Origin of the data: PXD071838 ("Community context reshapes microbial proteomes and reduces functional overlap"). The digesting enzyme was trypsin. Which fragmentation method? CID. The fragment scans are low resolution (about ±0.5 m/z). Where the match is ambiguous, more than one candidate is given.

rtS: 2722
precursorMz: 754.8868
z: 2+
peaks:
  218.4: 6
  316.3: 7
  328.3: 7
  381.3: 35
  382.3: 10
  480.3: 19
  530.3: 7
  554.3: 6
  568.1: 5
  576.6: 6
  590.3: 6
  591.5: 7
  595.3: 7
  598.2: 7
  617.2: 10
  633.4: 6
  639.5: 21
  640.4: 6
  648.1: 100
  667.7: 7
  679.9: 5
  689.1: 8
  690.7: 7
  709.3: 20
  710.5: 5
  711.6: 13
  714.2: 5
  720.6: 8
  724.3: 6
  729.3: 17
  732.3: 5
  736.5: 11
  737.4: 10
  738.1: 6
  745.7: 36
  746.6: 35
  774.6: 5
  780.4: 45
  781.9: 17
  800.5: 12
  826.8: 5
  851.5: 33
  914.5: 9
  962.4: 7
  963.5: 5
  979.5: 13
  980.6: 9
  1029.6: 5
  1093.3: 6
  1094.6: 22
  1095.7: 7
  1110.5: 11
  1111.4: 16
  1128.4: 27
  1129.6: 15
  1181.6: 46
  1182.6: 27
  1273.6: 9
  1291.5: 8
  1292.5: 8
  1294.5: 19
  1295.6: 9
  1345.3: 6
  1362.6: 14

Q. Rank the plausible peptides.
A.
* TILSDQAANDVYAK (99%)

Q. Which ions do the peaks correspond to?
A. 218.4: y2, 381.3: y3, 480.3: y4, 595.3: y5, 709.3: y6, 780.4: y7, 851.5: y8, 979.5: y9, 1094.6: y10, 1181.6: y11, 591.5: y11^2, 1294.5: y12, 648.1: y12^2, 328.3: b3, 530.3: b5, 729.3: b7, 800.5: b8, 914.5: b9, 1029.6: b10, 1128.4: b11, 1291.5: b12, 1362.6: b13, 962.4: y9-17, 1110.5: b11-18, 1111.4: b11-17, 1273.6: b12-18, 745.7: precursor-18^2, 382.3: y3 isotope, 710.5: y6 isotope, 963.5: y9-17 isotope, 980.6: y9 isotope, 1095.7: y10 isotope, 1129.6: b11 isotope, 1182.6: y11 isotope, 1295.6: y12 isotope

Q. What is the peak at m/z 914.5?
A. At m/z 914.5: b9, corresponding to the first 9 residues (TILSDQAAN), charge 1+.

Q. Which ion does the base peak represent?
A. m/z 648.1 = y12^2; the last 12 residues (LSDQAANDVYAK), charge 2+.

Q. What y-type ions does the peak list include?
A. y2, y3, y4, y5, y6, y7, y8, y9, y10, y11 and y12.

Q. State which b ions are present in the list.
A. b3, b5, b7, b8, b9, b10, b11, b12 and b13.